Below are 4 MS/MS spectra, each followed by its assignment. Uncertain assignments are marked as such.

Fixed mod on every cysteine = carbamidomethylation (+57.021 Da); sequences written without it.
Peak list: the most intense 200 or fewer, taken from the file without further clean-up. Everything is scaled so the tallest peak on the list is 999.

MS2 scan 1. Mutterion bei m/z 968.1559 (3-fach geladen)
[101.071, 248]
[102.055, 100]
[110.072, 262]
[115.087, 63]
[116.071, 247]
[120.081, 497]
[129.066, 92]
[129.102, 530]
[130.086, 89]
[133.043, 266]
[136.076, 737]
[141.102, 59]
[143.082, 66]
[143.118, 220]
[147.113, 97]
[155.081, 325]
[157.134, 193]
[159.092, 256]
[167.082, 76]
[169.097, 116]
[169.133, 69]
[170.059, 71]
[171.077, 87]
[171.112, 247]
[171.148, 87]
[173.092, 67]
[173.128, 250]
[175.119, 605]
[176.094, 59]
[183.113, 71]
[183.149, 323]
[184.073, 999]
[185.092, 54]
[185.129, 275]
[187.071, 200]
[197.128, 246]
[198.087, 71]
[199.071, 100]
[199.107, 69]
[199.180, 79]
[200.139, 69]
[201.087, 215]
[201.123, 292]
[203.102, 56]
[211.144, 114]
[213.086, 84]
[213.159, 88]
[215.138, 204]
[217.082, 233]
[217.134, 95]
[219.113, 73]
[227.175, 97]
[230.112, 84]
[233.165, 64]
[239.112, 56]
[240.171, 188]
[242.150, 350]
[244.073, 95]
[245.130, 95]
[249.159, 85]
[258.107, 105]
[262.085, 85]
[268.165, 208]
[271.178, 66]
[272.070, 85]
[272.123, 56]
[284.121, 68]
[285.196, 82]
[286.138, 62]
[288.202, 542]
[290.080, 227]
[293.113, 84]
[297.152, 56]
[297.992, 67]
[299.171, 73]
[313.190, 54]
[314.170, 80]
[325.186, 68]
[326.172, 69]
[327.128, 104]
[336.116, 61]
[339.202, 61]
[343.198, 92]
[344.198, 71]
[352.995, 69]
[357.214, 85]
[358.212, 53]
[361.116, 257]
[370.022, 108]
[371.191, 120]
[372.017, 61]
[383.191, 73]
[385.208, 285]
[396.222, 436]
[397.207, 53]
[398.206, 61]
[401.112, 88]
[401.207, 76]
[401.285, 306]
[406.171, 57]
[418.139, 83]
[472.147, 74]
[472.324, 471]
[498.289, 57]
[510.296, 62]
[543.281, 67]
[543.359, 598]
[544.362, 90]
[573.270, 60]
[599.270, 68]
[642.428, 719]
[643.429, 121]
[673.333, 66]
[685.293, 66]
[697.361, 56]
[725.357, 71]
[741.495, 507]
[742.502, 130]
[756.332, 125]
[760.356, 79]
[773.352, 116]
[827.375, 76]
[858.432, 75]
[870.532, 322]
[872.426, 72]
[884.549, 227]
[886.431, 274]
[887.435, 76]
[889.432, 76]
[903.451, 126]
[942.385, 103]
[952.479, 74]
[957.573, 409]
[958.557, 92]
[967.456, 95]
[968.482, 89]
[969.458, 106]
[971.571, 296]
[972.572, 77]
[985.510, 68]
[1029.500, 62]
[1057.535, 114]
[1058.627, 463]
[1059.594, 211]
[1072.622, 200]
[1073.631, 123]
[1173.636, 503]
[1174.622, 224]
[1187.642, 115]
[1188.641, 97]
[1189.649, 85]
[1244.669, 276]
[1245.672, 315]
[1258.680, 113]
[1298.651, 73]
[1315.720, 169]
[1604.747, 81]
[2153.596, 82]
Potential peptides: {"LAGE[Methyl]ISGNFPGIQCEAADTSEVVAALLR": "85%"}
PTMs: methylation on E4 | Matched intensity: 43% | Bonds covered: 19 of 27 | Residues whose order the peaks leave open: L1-A2, S6-F9, P10-G11, I12-E15
Peak annotations:
101.07 immonium Q
102.06 immonium E
120.08 immonium F
133.04 immonium C(cam)
157.13 a2
175.12 y1
185.13 b2
242.15 b3
258.11 int. AAD
268.17 int. PGI
271.18 y2-NH3
272.12 int. AGE[Methyl]
288.20 y2
299.17 int. GIQ
314.17 int. GE[Methyl]I
357.21 a4
361.12 int. CEA
385.21 b4
396.22 int. PGIQ
401.29 y3
406.17 int. SGNF
418.14 int. QCE
472.32 y4
498.29 b5
543.36 y5
544.36 y5 isotope
642.43 y6
643.43 y6 isotope
685.29 int. PGIQCE
741.50 y7
742.50 y7 isotope
870.53 y8
886.43 b9-NH3
887.44 b9-NH3 isotope
903.45 b9
957.57 y9
1057.54 b11
1058.63 y10
1173.64 y11
1244.67 y12
1245.67 y12 isotope
1315.72 y13

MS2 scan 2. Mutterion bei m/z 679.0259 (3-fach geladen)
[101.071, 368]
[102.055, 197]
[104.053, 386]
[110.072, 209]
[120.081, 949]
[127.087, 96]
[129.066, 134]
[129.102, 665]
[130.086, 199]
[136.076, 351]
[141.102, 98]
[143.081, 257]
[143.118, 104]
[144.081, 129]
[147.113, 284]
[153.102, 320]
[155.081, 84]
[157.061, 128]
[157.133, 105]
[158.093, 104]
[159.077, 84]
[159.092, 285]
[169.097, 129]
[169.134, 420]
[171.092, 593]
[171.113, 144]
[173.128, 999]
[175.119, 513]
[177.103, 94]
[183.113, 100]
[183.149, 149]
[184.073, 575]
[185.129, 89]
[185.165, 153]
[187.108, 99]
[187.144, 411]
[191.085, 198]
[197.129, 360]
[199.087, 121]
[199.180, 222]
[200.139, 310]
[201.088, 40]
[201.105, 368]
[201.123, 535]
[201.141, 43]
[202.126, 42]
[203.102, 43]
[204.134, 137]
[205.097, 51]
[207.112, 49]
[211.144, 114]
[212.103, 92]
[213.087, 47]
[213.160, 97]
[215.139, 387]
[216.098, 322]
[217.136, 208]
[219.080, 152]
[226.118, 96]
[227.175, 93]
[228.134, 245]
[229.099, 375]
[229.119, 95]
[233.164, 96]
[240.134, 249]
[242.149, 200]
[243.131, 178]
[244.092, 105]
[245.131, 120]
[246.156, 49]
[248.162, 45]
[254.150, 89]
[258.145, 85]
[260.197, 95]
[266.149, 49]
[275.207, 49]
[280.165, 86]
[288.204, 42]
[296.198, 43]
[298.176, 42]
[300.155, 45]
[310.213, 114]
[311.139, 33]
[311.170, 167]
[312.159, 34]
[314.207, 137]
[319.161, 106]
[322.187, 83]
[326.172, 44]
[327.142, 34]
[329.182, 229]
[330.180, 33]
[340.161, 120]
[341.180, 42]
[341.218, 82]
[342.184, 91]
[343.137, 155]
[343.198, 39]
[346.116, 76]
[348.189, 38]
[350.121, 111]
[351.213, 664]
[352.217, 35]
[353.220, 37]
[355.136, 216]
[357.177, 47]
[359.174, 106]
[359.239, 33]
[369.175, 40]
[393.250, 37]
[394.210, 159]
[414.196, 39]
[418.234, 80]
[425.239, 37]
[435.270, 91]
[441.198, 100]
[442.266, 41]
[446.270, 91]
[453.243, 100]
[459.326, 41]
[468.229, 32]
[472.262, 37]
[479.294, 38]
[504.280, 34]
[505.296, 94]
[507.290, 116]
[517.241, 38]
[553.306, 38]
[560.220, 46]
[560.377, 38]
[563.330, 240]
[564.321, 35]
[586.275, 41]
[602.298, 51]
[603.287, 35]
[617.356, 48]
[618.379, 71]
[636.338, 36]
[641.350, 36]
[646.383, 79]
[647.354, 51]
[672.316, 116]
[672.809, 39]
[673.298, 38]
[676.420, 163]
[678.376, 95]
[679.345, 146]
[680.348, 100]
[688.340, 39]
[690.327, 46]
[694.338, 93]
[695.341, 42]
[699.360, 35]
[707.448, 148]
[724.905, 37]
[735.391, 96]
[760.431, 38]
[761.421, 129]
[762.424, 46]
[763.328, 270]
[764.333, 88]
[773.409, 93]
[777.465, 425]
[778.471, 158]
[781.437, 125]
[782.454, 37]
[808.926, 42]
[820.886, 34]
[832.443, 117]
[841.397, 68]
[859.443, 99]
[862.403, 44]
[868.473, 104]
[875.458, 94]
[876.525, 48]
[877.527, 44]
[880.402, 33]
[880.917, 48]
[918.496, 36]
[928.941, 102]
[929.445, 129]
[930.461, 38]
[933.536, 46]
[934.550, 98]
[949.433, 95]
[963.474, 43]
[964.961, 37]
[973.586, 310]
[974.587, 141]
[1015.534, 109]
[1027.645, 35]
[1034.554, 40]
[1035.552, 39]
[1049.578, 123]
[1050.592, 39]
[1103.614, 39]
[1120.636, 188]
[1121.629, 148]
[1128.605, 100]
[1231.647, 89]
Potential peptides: {"SMMLN[Deamidated]LIEEPVTLQLFR": "50%", "SMMLNLIEEPVTLQLFR isolated at M+1": "35%"}
Peak annotations (best match):
101.07 immonium Q
102.06 immonium E
104.05 immonium M
120.08 immonium F
158.09 y1-NH3
175.12 y1
191.09 a2
219.08 b2
322.19 y2
350.12 b3
435.27 y3
560.22 b5-H2O
563.33 y4
673.30 b6-H2O
676.42 y5
760.43 y6-NH3
777.47 y6
778.47 y6 isotope
876.53 y7
877.53 y7 isotope
973.59 y8
974.59 y8 isotope

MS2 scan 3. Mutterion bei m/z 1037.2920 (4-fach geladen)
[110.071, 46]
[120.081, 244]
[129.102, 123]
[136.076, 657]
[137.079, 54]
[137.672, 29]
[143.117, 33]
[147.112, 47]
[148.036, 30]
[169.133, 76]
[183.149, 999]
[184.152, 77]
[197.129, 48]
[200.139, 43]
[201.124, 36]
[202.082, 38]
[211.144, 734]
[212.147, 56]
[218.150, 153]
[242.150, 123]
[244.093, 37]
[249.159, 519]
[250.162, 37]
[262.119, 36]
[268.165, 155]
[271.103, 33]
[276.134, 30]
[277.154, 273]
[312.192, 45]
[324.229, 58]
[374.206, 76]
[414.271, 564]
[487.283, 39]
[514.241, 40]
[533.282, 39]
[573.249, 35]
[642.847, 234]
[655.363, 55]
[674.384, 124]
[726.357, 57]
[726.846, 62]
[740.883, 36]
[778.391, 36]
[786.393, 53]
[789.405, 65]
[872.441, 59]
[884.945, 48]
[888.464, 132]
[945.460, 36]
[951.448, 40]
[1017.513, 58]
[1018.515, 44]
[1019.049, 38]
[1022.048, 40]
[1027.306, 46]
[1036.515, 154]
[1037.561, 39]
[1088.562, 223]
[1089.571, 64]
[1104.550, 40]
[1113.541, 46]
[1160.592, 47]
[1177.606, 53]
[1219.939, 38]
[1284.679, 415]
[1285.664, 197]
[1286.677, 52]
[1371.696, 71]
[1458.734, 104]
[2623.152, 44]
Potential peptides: {"YLPLPLTSACLAHLLNCFLGFGLN[Deamidated]SSPVAEVDEELRK isolated at M+1": "65%", "YLPLPLTSACLAHLLNCFLGFGLNSSPVAEVDEELRK isolated at M+2": "20%"}
Peak annotations (best match):
110.07 immonium H
120.08 immonium F
129.10 y1-H2O
136.08 immonium Y
137.08 immonium Y isotope
147.11 y1
169.13 int. PV-CO
183.15 int. LP-CO
184.15 int. LP-CO isotope
197.13 int. PV
200.14 y3-NH3++
211.14 int. LP
212.15 int. LP isotope
249.16 a2
250.16 a2 isotope
262.12 int. GFG
268.17 int. PVA
277.15 b2
312.19 int. PLT
324.23 int. LPL
374.21 b3
487.28 b4
642.85 y11++
674.38 y5
778.39 y14-H2O++
789.41 y6
872.44 y16++
888.46 y7
1017.51 y8
1018.52 y8 isotope
1088.56 y9
1089.57 y9 isotope
1104.55 y20++
1284.68 y11
1371.70 y12
1458.73 y13

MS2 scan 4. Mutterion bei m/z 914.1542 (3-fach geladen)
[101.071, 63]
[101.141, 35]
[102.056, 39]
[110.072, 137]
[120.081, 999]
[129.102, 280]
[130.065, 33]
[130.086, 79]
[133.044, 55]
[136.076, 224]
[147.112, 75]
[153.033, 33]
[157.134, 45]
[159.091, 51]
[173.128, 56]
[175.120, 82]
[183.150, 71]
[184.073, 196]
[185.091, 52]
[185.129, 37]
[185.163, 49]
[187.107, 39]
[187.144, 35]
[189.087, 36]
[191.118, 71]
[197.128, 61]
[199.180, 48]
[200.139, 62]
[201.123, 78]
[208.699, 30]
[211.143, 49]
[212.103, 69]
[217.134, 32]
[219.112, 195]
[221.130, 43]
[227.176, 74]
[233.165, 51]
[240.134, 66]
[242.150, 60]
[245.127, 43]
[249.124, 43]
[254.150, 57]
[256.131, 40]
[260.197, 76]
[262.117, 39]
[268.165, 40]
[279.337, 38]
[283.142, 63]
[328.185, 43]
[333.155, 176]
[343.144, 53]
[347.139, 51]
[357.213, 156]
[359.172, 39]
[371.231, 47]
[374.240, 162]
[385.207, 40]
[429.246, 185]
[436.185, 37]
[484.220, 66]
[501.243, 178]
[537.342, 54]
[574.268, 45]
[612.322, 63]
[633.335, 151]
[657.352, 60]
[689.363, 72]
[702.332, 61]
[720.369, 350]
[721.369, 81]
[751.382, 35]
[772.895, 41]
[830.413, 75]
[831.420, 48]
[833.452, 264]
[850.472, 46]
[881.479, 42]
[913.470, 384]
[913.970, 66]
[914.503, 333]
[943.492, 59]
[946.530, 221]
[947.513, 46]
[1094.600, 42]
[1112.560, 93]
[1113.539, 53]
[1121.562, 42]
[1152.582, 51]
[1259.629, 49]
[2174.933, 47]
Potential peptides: {"FANPAPLGLCAFALTTFILSCVNLK isolated at M+2": "99%"}
PTMs: only the fixed ones | Matched intensity: 54% | Bonds covered: 13 of 24 | Residues whose order the peaks leave open: F1-A2, P4-A5, P6-L9, C10-A11, A13-F17, C21-V22
Peak annotations:
120.08 immonium F
129.10 y1-H2O
130.09 y1-NH3
133.04 immonium C(cam)
147.11 y1
157.13 int. AL-CO
173.13 int. LS-CO
183.15 int. PL-CO
185.13 int. AL
191.12 a2
199.18 int. IL-CO
201.12 int. LS
211.14 int. PL
212.10 int. NP
219.11 b2
221.13 int. TF-CO
227.18 int. IL
249.12 int. TF
260.20 y2
268.17 int. PLG
333.16 b3
347.14 int. SCV
357.21 y3-NH3
374.24 y3
484.22 b5-NH3
501.24 b5
633.34 y5
720.37 y6
721.37 y6 isotope
751.38 b8-NH3
833.45 y7
881.48 b9
946.53 y8
1112.56 b11
1259.63 b12

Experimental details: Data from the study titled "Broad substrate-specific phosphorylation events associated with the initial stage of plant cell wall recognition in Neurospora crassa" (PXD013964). Taxon: Neurospora crassa. Recorded for this sample: strain: FGSC 2489; genotype: wild type; medium: Vogel's salts, pre-grown on 2% sucrose; treatment: glucomannodextrins; dose: 2 mM; time: 2 minute. The proteins underwent trypsin digestion. Instrument of acquisition: Q Exactive.